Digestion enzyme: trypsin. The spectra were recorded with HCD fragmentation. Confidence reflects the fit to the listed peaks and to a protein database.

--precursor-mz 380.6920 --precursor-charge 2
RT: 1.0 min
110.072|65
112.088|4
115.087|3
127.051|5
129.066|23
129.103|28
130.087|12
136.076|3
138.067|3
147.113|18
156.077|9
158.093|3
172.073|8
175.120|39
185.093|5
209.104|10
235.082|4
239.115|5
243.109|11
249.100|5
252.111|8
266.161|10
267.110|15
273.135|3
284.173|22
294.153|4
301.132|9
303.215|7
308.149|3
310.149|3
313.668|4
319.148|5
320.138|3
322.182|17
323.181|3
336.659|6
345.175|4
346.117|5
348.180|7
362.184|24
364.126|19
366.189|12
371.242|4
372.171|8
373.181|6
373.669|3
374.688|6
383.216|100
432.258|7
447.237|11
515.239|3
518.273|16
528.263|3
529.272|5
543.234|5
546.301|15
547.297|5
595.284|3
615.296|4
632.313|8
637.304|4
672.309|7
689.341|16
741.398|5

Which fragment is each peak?
y1 +K 147.113, y2 +H 284.173, y3 +Y 447.237, y4 +A 518.273, y5 +N 632.313, y6 +G 689.341, y6(2+) 345.175, b2 +AG 129.066, b3 +N 243.109, y1-H2O 129.103, y1-NH3 130.087, y2-H2O 266.161, y5-NH3 615.296, y5-NH3(2+) 308.149, y6-NH3 672.309, y6-NH3(2+) 336.659, int(AYH) 372.171, immonium H 110.072, immonium Y 136.076

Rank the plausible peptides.
AGNAYHK (99%)

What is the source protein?
Ribosomal protein L2 C-terminal domain-containing protein (CFC21_052694, A0A9R1GT35), residues 182 to 188; number of other genes with the same peptide: 1.

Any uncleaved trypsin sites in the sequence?
There are none.